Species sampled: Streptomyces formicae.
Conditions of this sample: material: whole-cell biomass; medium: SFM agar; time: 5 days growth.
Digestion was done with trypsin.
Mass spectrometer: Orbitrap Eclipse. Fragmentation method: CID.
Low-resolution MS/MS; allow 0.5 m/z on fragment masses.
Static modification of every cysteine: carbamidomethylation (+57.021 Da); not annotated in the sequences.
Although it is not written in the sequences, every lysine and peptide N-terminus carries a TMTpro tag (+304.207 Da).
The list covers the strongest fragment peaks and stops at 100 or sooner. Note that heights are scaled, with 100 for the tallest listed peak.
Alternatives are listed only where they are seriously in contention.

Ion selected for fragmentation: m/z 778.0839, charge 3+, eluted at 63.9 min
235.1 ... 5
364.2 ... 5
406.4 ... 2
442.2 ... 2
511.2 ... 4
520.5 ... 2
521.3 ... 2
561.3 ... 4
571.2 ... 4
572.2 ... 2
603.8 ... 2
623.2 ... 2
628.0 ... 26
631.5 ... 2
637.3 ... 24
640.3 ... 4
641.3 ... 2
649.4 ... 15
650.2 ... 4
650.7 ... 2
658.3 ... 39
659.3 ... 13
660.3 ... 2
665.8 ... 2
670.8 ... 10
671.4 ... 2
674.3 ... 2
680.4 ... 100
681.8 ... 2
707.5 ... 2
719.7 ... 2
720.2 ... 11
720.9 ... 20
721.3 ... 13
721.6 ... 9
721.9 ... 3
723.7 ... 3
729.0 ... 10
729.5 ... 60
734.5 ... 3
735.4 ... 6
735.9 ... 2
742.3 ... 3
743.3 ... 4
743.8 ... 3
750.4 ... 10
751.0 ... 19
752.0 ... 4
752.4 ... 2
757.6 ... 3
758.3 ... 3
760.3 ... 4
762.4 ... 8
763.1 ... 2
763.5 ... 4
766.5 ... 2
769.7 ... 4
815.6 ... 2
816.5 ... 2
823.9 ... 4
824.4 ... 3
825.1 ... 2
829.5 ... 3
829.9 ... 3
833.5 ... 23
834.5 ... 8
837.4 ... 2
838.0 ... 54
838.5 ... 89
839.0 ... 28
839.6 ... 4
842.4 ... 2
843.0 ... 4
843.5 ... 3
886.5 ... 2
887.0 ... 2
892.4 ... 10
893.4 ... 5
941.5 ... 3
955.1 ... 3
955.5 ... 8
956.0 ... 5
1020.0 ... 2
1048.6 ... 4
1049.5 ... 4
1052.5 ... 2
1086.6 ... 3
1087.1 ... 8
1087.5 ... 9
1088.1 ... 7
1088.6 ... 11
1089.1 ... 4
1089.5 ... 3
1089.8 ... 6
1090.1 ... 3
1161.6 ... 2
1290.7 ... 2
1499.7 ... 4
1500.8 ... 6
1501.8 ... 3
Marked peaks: 561.3 is y4 | 658.3 is y5 +P | 892.4 is y7 +PH | 1048.6 is y8 +R | 1161.6 is y9 +L | 1499.7 is y12 +PIQ | 750.4 is y12^2 | 842.4 is y14^2 +IA | 406.4 is b1 +T | 649.4 is b3 +NE | 762.4 is b4 +I | 833.5 is b5 +A | 720.9 is b10^2 | 769.7 is b11^2 +P | 838.0 is b12^2 +H | 886.5 is b13^2 +P | 680.4 is b15^3 +HE | 729.5 is b16^3 +F | 640.3 is y5-18 | 815.6 is b5-18 | 734.5 is a4 | 650.2 is b3 13C | 659.3 is y5 13C | 834.5 is b5 13C | 893.4 is y7 13C | 1049.5 is y8 13C
Top hit: TNEIAPIQLRPHPHEFE
Estimated probability: 99%
PTMs: only the fixed ones
Chemical formula: C99[13C]7H163N27[15N]2O30
Calculated monoisotopic mass: 2331.2296 Da
Precursor mass error: +0.1 ppm
Share of listed intensity explained: 47%
Cleavages seen: 12 of 16
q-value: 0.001
Precursor neutral mass: 2331.230 Da